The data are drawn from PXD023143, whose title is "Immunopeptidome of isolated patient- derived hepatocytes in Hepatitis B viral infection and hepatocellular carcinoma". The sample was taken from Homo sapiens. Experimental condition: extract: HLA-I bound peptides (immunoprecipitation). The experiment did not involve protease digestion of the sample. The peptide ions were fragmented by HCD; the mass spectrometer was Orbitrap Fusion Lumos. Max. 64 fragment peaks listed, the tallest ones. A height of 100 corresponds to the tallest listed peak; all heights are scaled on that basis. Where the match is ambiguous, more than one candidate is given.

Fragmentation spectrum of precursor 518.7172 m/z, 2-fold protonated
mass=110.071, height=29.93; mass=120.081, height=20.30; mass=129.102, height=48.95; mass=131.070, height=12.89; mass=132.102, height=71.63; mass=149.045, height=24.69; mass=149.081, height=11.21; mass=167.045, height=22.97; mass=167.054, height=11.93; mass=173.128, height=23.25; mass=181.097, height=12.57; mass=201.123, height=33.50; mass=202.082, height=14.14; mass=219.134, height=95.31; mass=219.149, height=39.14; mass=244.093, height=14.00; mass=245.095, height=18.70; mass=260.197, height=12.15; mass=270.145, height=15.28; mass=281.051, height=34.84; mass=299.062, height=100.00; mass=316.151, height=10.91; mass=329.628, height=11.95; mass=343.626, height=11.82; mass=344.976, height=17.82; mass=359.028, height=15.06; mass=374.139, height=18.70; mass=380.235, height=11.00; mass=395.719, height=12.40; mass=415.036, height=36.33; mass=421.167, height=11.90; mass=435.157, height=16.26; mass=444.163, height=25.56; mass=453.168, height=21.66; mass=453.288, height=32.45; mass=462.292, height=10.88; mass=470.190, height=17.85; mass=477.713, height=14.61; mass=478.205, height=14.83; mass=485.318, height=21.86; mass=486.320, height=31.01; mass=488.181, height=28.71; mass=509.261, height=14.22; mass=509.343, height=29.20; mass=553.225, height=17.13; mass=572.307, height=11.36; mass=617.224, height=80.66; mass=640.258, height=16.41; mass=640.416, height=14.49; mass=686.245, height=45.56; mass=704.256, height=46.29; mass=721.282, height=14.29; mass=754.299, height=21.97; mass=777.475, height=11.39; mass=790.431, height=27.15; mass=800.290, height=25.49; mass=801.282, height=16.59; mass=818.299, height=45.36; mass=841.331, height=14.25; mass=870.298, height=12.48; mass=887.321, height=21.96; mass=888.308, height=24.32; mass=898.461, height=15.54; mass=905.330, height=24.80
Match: M[Oxidation]PENESNSL
Estimated confidence: 85%
Other candidates: PM[Oxidation]ENESNSL (prob. 10%)
PTMs: oxidation on M1
Theoretical neutral mass: 1035.4179 Da
Precursor mass error: +1.9 ppm
Share of listed intensity explained: 43%
Bonds covered: 7 of 8
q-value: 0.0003
From protein: Band 4.1-like protein 4A (EPB41L4A, Q9HCS5)
Residues: 297-305
Protein's organism: Homo sapiens
Neutral mass: 1035.420 Da
Stretches of unproven order: M1-P2
Fragment annotation under the best match:
132.102 y1
181.097 b2-CH4SO
201.123 y2-H2O
219.134 y2
245.095 b2
316.151 y3-NH3
374.139 b3
470.190 internal PENE
488.181 b4
553.225 b5-CH4SO
617.224 b5
640.258 b6-CH4SO
686.245 b6-H2O
704.256 b6
754.299 b7-CH4SO
800.290 b7-H2O
818.299 b7
841.331 b8-CH4SO
887.321 b8-H2O
888.308 b8-NH3
905.330 b8